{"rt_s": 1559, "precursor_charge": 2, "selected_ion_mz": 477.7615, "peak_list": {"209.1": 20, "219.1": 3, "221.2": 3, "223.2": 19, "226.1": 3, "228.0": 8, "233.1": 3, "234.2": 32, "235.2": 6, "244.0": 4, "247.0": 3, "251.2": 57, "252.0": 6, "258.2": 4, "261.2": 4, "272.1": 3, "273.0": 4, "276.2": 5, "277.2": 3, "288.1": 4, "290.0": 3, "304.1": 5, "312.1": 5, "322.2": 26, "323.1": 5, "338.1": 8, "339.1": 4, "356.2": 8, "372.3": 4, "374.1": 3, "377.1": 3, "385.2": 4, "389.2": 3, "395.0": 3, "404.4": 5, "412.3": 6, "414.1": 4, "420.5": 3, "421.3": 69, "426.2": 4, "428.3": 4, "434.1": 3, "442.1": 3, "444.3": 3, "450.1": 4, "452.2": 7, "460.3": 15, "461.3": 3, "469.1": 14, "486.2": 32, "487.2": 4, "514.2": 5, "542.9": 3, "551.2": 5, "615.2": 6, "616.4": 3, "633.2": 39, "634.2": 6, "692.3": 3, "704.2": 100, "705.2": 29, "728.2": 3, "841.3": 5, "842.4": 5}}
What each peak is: 290.0 y(2)+ +DR, 389.2 y(3)+ +V, 486.2 y(4)+ +P, 633.2 y(5)+ +F, 704.2 y(6)+ +A, 841.3 y(7)+ +H, 421.3 y(7)++, 251.2 b(2)+ +IH, 322.2 b(3)+ +A, 272.1 y(2)-H2O+, 273.0 y(2)-NH3+, 233.1 b(2)-H2O+, 304.1 b(3)-H2O+, 223.2 a(2)+, 487.2 y(4)+ 13C, 634.2 y(5)+ 13C, 705.2 y(6)+ 13C
Assignment: IHAFPVDR, 99%
PTMs: none
Error: +0.2 ppm
Explained intensity: 61%
Backbone bonds with an ion: 6 of 7
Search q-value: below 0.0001
Species: Bacillus subtilis
Precursor neutral mass: 953.508 Da
Order not fixed by the main ion series: D7-R8

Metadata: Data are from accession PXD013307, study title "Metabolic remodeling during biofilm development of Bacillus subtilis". Sample species: Bacillus subtilis subsp. subtilis NCIB 3610 = ATCC 6051 = DSM 10. Time-resolved study of metabolic remodeling during pellicle biofilm development in Bacillus subtilis, combining metabolomics, transcriptomics and proteomics. Biofilm cells were sampled at time points from 8 to 32 hours of growth; these runs are proteomic analyses of late biofilm time points. Sample conditions: strain: NCIB 3610; material: pellicle biofilm cells; time: 28 h. Protease used: trypsin. The data were collected using HCD fragmentation. Low-resolution MS/MS; allow 0.5 m/z on fragment masses.